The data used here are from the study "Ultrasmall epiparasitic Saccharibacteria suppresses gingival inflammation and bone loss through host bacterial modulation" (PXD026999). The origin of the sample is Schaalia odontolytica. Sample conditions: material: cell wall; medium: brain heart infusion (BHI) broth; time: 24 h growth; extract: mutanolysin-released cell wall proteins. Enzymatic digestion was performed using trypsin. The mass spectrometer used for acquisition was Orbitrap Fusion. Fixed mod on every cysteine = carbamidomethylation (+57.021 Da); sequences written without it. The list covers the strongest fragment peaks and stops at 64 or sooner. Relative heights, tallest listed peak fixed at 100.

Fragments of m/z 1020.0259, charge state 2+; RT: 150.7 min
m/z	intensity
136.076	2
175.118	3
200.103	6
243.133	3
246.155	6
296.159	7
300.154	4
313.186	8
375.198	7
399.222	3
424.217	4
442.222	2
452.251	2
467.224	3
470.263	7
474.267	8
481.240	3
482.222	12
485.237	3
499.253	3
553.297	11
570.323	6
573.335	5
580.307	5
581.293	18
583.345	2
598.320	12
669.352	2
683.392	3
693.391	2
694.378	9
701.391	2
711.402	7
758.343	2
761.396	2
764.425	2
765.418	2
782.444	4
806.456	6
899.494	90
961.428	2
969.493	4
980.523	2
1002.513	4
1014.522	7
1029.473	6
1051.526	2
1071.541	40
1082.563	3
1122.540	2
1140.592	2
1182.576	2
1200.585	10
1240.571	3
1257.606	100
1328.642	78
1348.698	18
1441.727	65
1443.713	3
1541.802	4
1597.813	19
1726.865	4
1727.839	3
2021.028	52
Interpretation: QALEGVLAGEGDPTQVVEAR
Conf.: 0.99
Formula: C86H143N25O32; Theoretical neutral mass: 2038.0331 Da; Precursor error: +2.0 ppm; Intensity explained: 79%; Bonds covered: 17 of 19; From protein: Aspartyl/glutamyl-tRNA(Asn/Gln) amidotransferase subunit B (gatB, A0A0V8RQC7); Species: Schaalia odontolytica; Precursor neutral mass: 2038.037 Da
Peak identities:
y1: 175.12
y2: 246.16
y3: 375.20
y4: 474.27
y5: 573.34
y6: 701.39
y8: 899.49
y9: 1014.52
y10: 1071.54
y11: 1200.59
y12: 1257.61
y13: 1328.64
y14: 1441.73
y16: 1597.81
y17: 1726.87
b2: 200.10
b3: 313.19
b5: 499.25
b6: 598.32
b7: 711.40
b8: 782.44
y11-18: 1182.58
y12-17: 1240.57
b3-17: 296.16
b4-18: 424.22
b5-18: 481.24
b5-17: 482.22
b6-18: 580.31
b6-17: 581.29
b7-18: 693.39
b7-17: 694.38
b8-18: 764.43
b8-17: 765.42
b12-18: 1122.54
a6: 570.32
int. LE: 243.13
int. LEG: 300.15
int. LEGV: 399.22